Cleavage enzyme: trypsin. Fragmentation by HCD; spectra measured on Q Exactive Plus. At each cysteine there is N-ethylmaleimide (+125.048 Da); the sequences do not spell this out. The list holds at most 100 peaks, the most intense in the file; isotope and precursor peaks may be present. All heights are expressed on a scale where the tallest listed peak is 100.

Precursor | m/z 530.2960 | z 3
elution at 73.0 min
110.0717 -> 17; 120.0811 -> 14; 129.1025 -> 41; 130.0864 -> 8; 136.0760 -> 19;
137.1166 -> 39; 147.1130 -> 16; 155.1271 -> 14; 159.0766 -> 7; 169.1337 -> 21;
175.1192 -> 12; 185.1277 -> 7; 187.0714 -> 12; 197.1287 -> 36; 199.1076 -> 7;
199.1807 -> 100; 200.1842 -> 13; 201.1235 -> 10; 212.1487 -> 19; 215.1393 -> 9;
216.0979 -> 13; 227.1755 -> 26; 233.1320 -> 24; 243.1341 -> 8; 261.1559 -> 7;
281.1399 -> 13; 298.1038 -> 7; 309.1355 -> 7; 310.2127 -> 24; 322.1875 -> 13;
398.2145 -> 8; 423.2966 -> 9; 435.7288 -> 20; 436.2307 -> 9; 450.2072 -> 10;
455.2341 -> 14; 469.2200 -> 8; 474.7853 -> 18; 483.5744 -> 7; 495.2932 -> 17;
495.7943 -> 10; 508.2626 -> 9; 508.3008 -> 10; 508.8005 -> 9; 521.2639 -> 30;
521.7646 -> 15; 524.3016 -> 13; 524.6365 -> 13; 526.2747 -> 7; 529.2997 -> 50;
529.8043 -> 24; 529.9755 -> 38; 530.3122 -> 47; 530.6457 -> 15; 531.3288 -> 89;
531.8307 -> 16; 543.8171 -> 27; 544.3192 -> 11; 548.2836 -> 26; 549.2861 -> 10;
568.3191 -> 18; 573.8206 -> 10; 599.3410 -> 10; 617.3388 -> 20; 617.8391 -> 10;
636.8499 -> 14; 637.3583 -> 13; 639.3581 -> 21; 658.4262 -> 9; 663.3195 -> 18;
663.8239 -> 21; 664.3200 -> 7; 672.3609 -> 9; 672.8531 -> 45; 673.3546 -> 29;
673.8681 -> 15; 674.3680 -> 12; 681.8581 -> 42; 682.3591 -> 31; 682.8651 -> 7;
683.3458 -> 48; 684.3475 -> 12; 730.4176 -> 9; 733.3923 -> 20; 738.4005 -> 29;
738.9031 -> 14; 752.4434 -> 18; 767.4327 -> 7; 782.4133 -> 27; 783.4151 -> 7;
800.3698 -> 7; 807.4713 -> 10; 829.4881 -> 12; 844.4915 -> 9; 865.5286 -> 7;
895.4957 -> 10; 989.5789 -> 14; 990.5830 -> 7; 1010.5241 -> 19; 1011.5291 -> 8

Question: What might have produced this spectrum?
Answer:
* LIESK[Label:13C(6)15N(2)]DIVDLNEGK[Label:13C(6)15N(2)] | 0.99

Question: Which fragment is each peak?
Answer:
199.1807  a2
683.3458  y6
672.8531  y12-H2O++
681.8581  y12++
137.1166  y1-H2O
682.3591  y12++ isotope
673.3546  y12-H2O++ isotope
738.4005  y13++
782.4133  y7
227.1755  b2
617.3388  y11++
212.1487  y2
1010.5241  y9
568.3191  y5
455.2341  y4
155.1271  y1
738.9031  y13++ isotope
200.1842  a2 isotope
684.3475  y6 isotope
807.4713  b7
895.4957  y8
573.8206  y10++
617.8391  y11++ isotope
1011.5291  y9 isotope
783.4151  y7 isotope
682.8651  y12++ 2nd isotope